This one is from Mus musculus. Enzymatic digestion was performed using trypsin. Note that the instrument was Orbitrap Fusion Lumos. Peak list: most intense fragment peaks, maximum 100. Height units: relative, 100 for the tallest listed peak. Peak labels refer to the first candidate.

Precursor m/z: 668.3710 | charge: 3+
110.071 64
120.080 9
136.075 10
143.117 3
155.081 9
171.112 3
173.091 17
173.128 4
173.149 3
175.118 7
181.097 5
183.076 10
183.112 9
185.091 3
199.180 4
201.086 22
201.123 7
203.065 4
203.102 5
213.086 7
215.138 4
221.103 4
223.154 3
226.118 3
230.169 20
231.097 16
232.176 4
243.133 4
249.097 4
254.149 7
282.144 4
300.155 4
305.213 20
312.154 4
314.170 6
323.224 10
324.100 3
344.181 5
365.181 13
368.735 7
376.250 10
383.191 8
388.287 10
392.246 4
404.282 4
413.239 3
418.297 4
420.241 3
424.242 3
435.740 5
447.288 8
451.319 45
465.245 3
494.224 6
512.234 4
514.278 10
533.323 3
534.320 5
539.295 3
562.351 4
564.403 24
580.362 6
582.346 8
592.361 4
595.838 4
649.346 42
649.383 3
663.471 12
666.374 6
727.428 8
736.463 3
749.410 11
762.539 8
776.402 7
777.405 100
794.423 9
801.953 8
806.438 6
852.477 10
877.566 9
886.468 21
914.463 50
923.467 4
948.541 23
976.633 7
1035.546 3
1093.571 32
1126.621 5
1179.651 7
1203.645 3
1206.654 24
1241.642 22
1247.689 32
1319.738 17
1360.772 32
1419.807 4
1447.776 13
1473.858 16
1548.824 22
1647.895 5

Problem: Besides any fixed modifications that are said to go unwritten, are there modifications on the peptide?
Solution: Yes, the peptide has a TMTpro tag on K15.

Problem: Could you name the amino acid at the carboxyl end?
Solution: Lysine, symbol K.

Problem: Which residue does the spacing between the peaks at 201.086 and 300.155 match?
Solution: Between the peaks lies a gap of 99.069, matching valine (V), for which the residue mass is 99.068.

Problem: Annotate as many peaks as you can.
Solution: a2+ 173.091, b2-H2O+ 183.076, b2+ 201.086, b3-H2O+ 282.144, b3+ 300.155, tag ion 305.213, internal-TEI 344.181, y3++ 368.735, b4-H2O+ 383.191, internal-EILG 413.239, y1+ 451.319, b5-H2O+ 512.234, y6++ 539.295, y2-H2O+ 562.351, y2+ 580.362, y7++ 595.838, y3+ 736.463, y11++ 801.953, y12++ 852.477, y5+ 948.541, y8+ 1247.689, y9+ 1360.772, y10+ 1473.858

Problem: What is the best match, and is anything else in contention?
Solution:
  EAVTEILGIEPDREK[TMTpro] (confident)

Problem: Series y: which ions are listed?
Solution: y1, y2, y3, y5, y6, y7, y8, y9, y10, y11 and y12.

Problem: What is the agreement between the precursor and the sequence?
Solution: Error in ppm: +0.2 (calculated m/z 668.3709).

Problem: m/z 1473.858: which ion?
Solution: The peak at m/z 1473.858 belongs to y10+, i.e. the last 10 residues (ILGIEPDREK), charge 1+.